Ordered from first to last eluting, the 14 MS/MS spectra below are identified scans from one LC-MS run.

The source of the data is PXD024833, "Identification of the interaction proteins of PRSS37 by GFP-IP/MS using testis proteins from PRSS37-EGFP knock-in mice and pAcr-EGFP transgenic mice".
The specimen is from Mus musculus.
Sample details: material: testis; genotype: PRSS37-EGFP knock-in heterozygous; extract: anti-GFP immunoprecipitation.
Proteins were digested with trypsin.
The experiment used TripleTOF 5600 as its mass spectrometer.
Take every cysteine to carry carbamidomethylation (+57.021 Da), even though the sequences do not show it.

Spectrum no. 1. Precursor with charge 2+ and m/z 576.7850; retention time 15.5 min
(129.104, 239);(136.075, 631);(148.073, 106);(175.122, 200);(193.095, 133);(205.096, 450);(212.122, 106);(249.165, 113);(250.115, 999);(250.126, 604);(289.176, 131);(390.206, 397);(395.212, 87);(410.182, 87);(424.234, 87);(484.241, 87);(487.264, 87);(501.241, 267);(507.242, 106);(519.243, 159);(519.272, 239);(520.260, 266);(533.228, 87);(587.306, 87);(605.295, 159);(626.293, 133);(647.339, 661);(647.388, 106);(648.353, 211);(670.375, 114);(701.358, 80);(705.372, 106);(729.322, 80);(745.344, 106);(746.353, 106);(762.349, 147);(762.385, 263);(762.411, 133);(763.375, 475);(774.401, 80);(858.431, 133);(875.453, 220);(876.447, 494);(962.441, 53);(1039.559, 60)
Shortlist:
1. FIETQGSQSR (fairly confident, 85%)
Modified residues: none
Formula: C48H77N15O18
From protein: Protein unc-13 homolog C (Unc13c, Q8K0T7)
Residues: 2024-2033
Interpreted peaks: 175.12 (y1+); 390.21 (b3+); 745.34 (b7-H2O+); 746.35 (y7-NH3+); 763.38 (b7+)

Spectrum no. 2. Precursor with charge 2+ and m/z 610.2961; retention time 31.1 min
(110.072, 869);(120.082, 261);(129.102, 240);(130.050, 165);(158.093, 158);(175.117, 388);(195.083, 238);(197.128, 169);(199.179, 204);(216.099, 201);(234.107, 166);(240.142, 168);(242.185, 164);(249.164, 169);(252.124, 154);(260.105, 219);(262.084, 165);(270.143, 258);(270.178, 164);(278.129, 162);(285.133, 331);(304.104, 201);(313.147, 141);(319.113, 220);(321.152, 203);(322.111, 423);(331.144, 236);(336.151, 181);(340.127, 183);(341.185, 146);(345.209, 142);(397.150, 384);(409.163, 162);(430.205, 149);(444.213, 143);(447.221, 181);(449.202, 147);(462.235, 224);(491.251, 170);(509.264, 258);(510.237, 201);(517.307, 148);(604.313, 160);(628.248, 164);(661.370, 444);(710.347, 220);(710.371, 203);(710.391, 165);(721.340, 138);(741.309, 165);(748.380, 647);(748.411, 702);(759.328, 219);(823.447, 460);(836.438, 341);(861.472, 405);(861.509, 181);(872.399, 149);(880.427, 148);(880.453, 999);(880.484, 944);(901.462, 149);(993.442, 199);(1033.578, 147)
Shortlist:
1. DSHGICVIYR (confident, 98%)
Modified residues: only the fixed ones
Formula: C52H82N16O16S
From protein: CDK5 regulatory subunit-associated protein 2 (Cdk5rap2, Q8K389)
Residues: 1267-1276
Interpreted peaks: 110.07 (immonium H); 158.09 (y1-NH3+); 175.12 (y1+); 321.15 (y2-NH3+); 322.11 (b3-H2O+); 331.14 (internal GIC); 340.13 (b3+); 397.15 (b4+); 509.26 (y8++); 510.24 (b5+); 710.37 (y5+); 823.45 (y6+); 880.48 (y7+)

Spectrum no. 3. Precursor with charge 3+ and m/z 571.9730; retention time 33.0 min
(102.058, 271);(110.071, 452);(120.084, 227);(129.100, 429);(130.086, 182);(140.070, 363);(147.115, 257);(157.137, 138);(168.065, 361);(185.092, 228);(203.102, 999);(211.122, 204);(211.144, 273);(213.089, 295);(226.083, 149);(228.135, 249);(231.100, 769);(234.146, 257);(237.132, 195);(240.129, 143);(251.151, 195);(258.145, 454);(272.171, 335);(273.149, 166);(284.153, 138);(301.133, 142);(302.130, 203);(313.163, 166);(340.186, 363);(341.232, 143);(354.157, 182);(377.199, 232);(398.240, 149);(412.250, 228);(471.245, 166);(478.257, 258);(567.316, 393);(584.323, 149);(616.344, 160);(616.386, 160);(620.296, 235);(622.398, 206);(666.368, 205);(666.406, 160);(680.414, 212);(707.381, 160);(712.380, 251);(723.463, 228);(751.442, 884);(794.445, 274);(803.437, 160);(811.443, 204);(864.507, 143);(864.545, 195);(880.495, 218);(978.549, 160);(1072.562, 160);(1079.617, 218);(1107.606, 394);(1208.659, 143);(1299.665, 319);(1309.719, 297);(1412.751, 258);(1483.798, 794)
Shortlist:
1. TEAIARPLEINETEK (confident, 99%)
Modified residues: none
Formula: C73H124N20O27
From protein: Clusterin-associated protein 1 (Cluap1, Q8R3P7)
Residues: 169-183
Interpreted peaks: 129.10 (y1-H2O+); 130.09 (y1-NH3+); 147.12 (y1+); 203.10 (a2+); 213.09 (b2-H2O+); 231.10 (b2+); 258.15 (y2-H2O+); 302.13 (b3+); 313.16 (b6-NH3++); 340.19 (internal PLE); 377.20 (y3+); 620.30 (y5+); 1072.56 (y9+); 1208.66 (b11+); 1299.67 (y11+); 1412.75 (y12+); 1483.80 (y13+)

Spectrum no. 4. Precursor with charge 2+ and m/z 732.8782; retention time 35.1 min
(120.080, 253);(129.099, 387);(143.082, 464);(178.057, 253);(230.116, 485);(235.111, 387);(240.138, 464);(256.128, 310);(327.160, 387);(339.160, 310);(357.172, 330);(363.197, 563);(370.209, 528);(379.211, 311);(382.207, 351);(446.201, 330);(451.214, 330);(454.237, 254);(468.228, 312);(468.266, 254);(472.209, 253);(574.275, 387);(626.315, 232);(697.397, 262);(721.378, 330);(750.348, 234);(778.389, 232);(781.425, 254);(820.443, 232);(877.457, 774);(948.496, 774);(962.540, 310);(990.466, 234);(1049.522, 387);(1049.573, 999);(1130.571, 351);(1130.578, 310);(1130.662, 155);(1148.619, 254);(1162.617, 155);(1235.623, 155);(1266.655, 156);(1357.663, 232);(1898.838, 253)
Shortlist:
1. AASSVTAGVASSLSEK (fairly confident, 90%)
Modified residues: none
Formula: C60H105N17O25
From protein: Protein NEDD1 (Nedd1, P33215)
Residues: 555-570
Interpreted peaks: 143.08 (b2+); 230.12 (b3+); 721.38 (y7+); 820.44 (y8+); 877.46 (y9+); 948.50 (y10+); 1148.62 (y12+)

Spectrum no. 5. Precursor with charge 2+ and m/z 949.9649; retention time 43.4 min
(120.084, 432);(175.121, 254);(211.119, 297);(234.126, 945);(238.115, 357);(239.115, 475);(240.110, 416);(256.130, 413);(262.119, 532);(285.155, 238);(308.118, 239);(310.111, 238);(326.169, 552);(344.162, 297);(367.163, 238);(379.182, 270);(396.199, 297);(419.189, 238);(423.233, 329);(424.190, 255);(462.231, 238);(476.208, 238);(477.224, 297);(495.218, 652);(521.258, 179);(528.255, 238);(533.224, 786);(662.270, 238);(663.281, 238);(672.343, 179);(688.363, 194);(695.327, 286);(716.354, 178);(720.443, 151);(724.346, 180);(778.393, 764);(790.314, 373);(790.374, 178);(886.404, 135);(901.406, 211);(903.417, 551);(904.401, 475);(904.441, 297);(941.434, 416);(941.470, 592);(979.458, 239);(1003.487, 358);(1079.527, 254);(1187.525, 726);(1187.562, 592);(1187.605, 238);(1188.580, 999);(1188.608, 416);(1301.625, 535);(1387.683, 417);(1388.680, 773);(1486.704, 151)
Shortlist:
1. QQSPASIGQVIQEGGEDR (confident, 99%)
Modified residues: none
Formula: C77H127N25O31
From protein: Intraflagellar transport protein 81 homolog (Ift81, O35594)
Residues: 656-673
Interpreted peaks: 175.12 (y1+); 239.12 (b2-H2O+); 256.13 (internal SPA); 285.16 (internal GQV); 344.16 (b3+); 419.19 (y3+); 424.19 (b4-NH3+); 476.21 (y4+); 495.22 (b5-NH3+); 533.22 (y5+); 662.27 (y6+); 695.33 (b7-NH3+); 778.39 (y15++); 886.40 (y8-NH3+); 903.42 (y8+); 941.43 (p-NH3++); 1187.56 (y11+); 1387.68 (y13+)

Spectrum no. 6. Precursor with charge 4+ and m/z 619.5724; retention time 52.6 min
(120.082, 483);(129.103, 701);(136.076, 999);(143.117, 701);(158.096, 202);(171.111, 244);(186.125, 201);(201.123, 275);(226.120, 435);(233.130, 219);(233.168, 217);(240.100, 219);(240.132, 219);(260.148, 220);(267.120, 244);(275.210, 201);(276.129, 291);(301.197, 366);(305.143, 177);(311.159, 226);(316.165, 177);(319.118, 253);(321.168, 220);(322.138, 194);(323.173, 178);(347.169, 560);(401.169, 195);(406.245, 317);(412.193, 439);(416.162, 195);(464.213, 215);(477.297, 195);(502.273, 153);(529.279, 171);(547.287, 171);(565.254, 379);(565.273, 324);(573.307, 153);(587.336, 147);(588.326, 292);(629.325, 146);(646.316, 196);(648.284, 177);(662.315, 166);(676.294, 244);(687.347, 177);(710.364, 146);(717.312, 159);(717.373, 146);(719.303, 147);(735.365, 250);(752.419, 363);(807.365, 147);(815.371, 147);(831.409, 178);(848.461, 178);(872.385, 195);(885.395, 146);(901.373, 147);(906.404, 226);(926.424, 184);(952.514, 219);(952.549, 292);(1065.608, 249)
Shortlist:
1. AVTGYKDPYTGEQISLFQAMKK (fairly confident, 90%)
Modified residues: none
Formula: C112H175N27O34S
From protein: Plectin (Plec, Q9QXS1)
Residues: 2917-2938
Interpreted peaks: 120.08 (immonium F); 129.10 (y1-H2O+); 136.08 (immonium Y); 143.12 (a2+); 171.11 (b2+); 275.21 (y2+); 322.14 (internal TGY); 347.17 (internal FQA); 406.25 (y3+); 464.21 (internal GYKD); 588.33 (y5-NH3+); 676.29 (internal PYTGEQ); 735.37 (b7+); 752.42 (y6+); 848.46 (y7-NH3+); 952.51 (y8+); 1065.61 (y9+)

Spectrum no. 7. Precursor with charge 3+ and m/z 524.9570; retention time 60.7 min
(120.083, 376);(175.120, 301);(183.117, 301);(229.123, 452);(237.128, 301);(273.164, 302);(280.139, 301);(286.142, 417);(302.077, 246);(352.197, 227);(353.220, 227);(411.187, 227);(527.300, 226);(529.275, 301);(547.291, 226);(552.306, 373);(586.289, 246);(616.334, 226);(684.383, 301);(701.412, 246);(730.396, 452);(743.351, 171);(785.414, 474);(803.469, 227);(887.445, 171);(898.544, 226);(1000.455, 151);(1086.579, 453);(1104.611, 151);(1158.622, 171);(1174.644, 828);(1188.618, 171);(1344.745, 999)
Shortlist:
1. LDGLAGMLTEQLRR (confident, 99%)
Modified residues: none
Formula: C66H117N21O21S
Interpreted peaks: 175.12 (y1+); 229.12 (b2+); 286.14 (b3+); 527.30 (internal EQLR); 552.31 (y9++); 684.38 (y5-NH3+); 701.41 (y5+); 730.40 (y13++); 1086.58 (y9-NH3+); 1174.64 (y10+); 1344.75 (y12+)

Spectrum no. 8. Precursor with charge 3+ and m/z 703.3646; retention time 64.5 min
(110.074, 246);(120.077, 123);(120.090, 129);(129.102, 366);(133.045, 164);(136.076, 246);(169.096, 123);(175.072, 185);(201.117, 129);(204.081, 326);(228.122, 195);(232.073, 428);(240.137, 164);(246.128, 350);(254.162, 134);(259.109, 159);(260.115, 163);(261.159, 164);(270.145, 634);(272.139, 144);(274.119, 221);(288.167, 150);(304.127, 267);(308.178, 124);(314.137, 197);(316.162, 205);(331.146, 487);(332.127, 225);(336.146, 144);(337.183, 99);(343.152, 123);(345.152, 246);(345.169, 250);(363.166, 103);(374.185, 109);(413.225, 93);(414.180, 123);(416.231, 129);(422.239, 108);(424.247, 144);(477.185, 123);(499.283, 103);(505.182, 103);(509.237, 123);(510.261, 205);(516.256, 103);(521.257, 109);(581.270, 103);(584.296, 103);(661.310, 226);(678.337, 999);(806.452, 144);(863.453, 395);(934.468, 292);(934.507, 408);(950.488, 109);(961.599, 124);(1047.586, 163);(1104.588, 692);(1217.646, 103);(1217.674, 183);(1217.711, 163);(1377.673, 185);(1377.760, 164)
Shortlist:
1. SSIVCAICLGLAGKPAFMGR (fairly confident, 90%)
Modified residues: only the fixed ones
Formula: C91H154N26O25S3
From protein: Structural maintenance of chromosomes protein 5 (Smc5, Q8CG46)
Residues: 87-106
Interpreted peaks: 175.07 (b2+); 270.15 (b3-H2O+); 316.16 (internal PAF); 345.17 (y3-H2O+); 661.31 (y6-NH3+); 678.34 (y6+); 863.45 (y8+); 934.51 (y9+); 1047.59 (y10+); 1104.59 (y11+); 1217.67 (y12+)

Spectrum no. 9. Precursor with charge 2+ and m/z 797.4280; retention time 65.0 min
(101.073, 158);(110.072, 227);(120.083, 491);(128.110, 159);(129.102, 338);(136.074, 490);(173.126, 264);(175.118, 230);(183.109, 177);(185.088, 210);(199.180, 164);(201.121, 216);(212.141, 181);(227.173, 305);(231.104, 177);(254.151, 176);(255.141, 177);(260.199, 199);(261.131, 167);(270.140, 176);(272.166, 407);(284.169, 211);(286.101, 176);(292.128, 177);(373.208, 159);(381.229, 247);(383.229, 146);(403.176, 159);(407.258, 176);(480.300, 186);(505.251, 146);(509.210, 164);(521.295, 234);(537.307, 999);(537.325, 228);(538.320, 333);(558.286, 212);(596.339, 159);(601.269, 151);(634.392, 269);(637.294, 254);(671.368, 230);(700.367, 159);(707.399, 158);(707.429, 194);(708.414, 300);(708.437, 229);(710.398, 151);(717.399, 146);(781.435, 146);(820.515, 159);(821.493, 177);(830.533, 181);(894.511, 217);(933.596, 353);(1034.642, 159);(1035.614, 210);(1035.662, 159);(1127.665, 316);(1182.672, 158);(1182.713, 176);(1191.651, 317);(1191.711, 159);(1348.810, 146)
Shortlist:
1. VTSDPSLLM[Oxidation]LNFLK (confident, 99%)
Modified residues: oxidation on M9
Formula: C72H120N16O22S
From protein: Tudor domain-containing protein 6 (Tdrd6, P61407)
Residues: 747-760
Interpreted peaks: 120.08 (immonium F); 129.10 (y1-H2O+); 173.13 (a2+); 201.12 (b2+); 260.20 (y2+); 270.14 (b3-H2O+); 403.18 (b4+); 407.26 (y3+); 596.34 (y10++); 634.39 (y5+); 781.44 (y6+); 894.51 (y7+)

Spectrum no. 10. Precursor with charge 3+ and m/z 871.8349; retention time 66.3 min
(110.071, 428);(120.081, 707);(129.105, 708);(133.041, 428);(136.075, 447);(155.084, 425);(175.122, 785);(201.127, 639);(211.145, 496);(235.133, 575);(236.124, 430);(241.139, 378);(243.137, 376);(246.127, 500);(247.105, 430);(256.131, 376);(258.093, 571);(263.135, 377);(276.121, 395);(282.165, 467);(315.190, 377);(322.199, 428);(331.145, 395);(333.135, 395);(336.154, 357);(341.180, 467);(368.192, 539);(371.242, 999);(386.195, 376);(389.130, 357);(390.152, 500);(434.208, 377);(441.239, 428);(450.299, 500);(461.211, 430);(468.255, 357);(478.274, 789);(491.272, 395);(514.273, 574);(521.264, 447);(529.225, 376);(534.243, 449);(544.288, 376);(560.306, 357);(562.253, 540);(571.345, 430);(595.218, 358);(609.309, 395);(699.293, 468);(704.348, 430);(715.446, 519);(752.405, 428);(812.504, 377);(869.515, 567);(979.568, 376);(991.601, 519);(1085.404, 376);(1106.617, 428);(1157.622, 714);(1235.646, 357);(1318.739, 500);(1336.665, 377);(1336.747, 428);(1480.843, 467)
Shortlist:
1. FIKPPSPVPGLPLICQGLQSIPVR (fairly confident, 90%)
Modified residues: only the fixed ones
Formula: C122H201N31O30S
From protein: Coiled-coil domain-containing protein 157 (Ccdc157, Q5SPX1)
Residues: 170-193
Interpreted peaks: 120.08 (immonium F); 175.12 (y1+); 371.24 (y3+); 812.50 (y7+); 869.52 (y8+); 979.57 (y9-H2O+); 1157.62 (y10+); 1480.84 (y13+)

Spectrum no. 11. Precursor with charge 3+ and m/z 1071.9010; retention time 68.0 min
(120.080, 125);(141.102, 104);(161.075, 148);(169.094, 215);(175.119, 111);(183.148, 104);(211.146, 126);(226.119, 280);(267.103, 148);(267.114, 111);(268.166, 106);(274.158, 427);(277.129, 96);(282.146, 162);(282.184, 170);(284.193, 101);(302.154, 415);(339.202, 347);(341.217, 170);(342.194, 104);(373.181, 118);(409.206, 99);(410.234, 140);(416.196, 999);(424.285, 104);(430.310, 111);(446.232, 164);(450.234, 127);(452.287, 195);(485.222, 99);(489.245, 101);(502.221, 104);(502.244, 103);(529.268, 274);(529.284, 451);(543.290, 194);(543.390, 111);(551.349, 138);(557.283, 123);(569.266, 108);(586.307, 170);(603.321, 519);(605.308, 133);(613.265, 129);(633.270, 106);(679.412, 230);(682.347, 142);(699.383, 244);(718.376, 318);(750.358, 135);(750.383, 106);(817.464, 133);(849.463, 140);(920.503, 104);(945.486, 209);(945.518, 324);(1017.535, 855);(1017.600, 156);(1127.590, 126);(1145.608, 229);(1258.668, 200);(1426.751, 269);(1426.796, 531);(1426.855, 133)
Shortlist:
1. HEPLQLVQPQFEMPLPALQPAVFPPSFR (fairly confident, 90%)
Modified residues: none
Formula: C152H229N37O38S
From protein: Intraflagellar transport protein 52 homolog (Ift52, Q62559)
Residues: 318-345
Interpreted peaks: 120.08 (immonium F); 175.12 (y1+); 268.17 (internal PAV); 282.15 (internal PPS); 282.18 (internal LPA); 339.20 (internal PLQ); 341.22 (internal QLV); 452.29 (internal PLQL); 489.25 (y4-NH3+); 586.31 (y5-NH3+); 603.32 (y5+); 605.31 (b5+); 633.27 (internal PQFEM); 679.41 (internal PLQLVQ); 718.38 (b6+); 750.38 (y6+); 817.46 (b7+); 849.46 (y7+); 920.50 (y8+); 945.52 (b8+); 1017.54 (y9+); 1127.59 (y10-H2O+); 1145.61 (y10+); 1426.80 (y13+)

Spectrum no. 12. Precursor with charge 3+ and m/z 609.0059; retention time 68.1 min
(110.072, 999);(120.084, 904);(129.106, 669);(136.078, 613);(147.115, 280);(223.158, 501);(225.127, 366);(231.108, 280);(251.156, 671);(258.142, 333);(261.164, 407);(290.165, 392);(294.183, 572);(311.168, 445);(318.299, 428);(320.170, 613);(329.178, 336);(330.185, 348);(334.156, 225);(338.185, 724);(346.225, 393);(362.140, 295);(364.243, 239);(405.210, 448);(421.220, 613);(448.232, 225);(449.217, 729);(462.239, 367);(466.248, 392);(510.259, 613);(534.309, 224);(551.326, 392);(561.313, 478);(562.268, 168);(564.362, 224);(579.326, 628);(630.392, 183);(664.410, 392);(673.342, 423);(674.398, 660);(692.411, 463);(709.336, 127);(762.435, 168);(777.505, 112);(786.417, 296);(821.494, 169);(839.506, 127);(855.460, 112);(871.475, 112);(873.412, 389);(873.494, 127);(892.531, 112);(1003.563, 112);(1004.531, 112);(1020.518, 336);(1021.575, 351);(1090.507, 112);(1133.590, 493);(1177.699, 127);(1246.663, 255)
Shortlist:
1. IQSLHLLFSLYSEFK (fairly confident, 95%)
Modified residues: none
Formula: C88H133N19O23
From protein: Intraflagellar transport protein 46 homolog (Ift46, Q9DB07)
Residues: 253-267
Interpreted peaks: 110.07 (immonium H); 136.08 (immonium Y); 147.12 (y1+); 225.13 (b2-NH3+); 290.17 (b5++); 294.18 (y2+); 311.17 (b3-H2O+); 320.17 (internal SLH-H2O); 329.18 (b3+); 338.19 (internal SLH); 405.21 (y3-H2O+); 510.26 (y4+); 561.31 (b5-H2O+); 579.33 (b5+); 674.40 (b6-H2O+); 692.41 (b6+); 786.42 (y6+); 1020.52 (y8+); 1021.58 (b9-H2O+); 1133.59 (y9+); 1246.66 (y10+)

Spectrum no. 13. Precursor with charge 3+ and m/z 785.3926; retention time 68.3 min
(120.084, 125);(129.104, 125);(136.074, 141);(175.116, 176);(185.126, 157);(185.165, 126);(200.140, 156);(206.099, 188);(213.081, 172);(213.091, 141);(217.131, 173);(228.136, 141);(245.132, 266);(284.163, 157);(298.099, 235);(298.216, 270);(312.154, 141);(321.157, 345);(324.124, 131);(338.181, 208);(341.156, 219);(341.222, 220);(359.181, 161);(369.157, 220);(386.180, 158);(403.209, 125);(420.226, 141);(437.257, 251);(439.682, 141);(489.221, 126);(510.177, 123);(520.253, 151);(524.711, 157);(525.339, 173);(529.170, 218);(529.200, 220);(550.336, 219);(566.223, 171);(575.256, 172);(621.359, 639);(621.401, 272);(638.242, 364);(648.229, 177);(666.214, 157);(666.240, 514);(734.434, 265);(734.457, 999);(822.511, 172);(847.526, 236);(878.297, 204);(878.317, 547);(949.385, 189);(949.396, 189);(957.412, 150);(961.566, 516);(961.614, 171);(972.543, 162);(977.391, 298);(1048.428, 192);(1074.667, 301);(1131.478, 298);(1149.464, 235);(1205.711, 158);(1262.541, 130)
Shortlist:
1. SSGHCHPDVATMLNILALVYR (confident, 99%)
Modified residues: only the fixed ones
Formula: C102H164N30O30S2
From protein: Kinesin light chain 3 (Klc3, Q91W40)
Residues: 240-260
Interpreted peaks: 136.07 (immonium Y); 175.12 (y1+); 185.13 (internal LA); 200.14 (internal LN-CO); 228.14 (internal LN); 245.13 (internal ML); 312.15 (internal PDV); 321.16 (y2-NH3+); 338.18 (y2+); 341.16 (a4+); 369.16 (b4+); 420.23 (y3-NH3+); 437.26 (y3+); 510.18 (internal CHPD); 524.71 (b10++); 550.34 (y4+); 638.24 (a6+); 648.23 (b6-H2O+); 666.24 (b6+); 734.46 (y6+); 847.53 (y7+); 878.32 (b8+); 949.40 (a9+); 961.57 (y8+); 977.39 (b9+); 1048.43 (b10+); 1074.67 (y9+); 1131.48 (b11-H2O+); 1149.46 (b11+); 1205.71 (y10+)

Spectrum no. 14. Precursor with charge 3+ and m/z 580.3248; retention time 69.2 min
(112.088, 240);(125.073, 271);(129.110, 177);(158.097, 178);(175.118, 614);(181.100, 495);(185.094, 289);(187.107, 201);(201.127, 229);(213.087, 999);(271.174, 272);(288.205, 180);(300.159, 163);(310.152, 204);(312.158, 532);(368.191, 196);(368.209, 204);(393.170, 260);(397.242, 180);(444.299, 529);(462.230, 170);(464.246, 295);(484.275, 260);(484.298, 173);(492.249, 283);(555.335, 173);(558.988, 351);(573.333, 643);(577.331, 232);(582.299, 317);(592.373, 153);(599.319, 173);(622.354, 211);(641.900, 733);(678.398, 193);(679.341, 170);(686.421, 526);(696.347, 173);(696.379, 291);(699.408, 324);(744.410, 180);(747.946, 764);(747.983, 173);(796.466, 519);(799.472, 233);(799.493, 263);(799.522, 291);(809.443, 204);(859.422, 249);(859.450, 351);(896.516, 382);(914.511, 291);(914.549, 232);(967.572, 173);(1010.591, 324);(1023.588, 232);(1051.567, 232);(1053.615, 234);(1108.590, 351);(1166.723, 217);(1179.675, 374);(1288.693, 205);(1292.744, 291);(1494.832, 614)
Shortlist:
1. M[Oxidation]PPDVIRDILEGVLR (confident, 99%)
Modified residues: oxidation on M1
Formula: C76H131N21O23S
From protein: Cytoplasmic dynein 2 heavy chain 1 (Dync2h1, Q45VK7)
Residues: 3007-3021
Interpreted peaks: 112.09 (immonium R-NH3); 175.12 (y1+); 271.17 (y2-NH3+); 288.21 (y2+); 300.16 (internal LEG); 312.16 (internal PDV); 444.30 (y4+); 492.25 (b5-CH4SO+); 555.34 (y5-H2O+); 558.99 (p-CH4SO+++); 573.33 (y5+); 592.37 (y10++); 641.90 (y11++); 678.40 (internal PPDVIR); 686.42 (y6+); 699.41 (y12++); 747.95 (y13++); 796.47 (y14++); 799.49 (y7+); 896.52 (y8-H2O+); 1053.62 (y9-NH3+); 1288.69 (b12-CH4SO+)